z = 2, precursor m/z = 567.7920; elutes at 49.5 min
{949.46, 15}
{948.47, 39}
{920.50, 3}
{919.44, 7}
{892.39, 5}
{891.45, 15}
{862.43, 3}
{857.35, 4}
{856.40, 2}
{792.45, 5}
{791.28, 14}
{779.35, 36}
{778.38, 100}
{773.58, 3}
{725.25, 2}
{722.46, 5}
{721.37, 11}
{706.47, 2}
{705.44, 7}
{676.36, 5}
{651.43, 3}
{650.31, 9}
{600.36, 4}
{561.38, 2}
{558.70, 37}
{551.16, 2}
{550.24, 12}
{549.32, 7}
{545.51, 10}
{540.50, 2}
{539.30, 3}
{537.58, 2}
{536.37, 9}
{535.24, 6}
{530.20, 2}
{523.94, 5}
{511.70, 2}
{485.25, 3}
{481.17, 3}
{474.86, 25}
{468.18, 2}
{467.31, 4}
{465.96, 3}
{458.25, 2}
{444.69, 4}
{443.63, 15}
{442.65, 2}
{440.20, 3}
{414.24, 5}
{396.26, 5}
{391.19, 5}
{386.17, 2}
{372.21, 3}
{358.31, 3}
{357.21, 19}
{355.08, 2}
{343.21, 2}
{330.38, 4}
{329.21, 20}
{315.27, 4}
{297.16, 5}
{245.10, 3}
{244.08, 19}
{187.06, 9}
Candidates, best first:
1) SVGIGADYQPK (confidence 99%)
Modified residues: none; Chemical formula: C50H79N13O17; Calculated monoisotopic mass: 1133.5717 Da; Share of listed intensity explained: 68%; Taxon: Myxococcus xanthus; Cleavage: one end was not made by the enzyme
Fragment annotation: 778.38 y7+; 948.47 y9+; 558.70 parent-H2O++; 779.35 y7+ 13C; 474.86 y9++; 329.21 a4+; 244.08 b3+ or y2+; 357.21 b4+; 949.46 y9+ 13C; 891.45 y8+ or b9+; 721.37 y6+; 187.06 b2+; 650.31 y5+; 535.24 y4+; 414.24 b5+; 722.46 y6+ 13C; 396.26 b5-H2O+; 467.31 b6-H2O+; 600.36 b7+; 651.43 y5+ 13C; 485.25 b6+; 358.31 b4+ 13C; 372.21 y3+

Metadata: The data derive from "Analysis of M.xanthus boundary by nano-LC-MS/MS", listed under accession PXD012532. This one is from Myxococcus xanthus DK 1622. Sample conditions: strain: DK1622; material: colony cells from interaction zone; medium: CTT agar (1.5%); pairing: wild type with wild type (non-boundary); genotype: wild type. The protease used was trypsin. The instrument was LTQ Orbitrap Velos, and the fragmentation method was CID. MS2 resolution: low (0.5 m/z tolerance).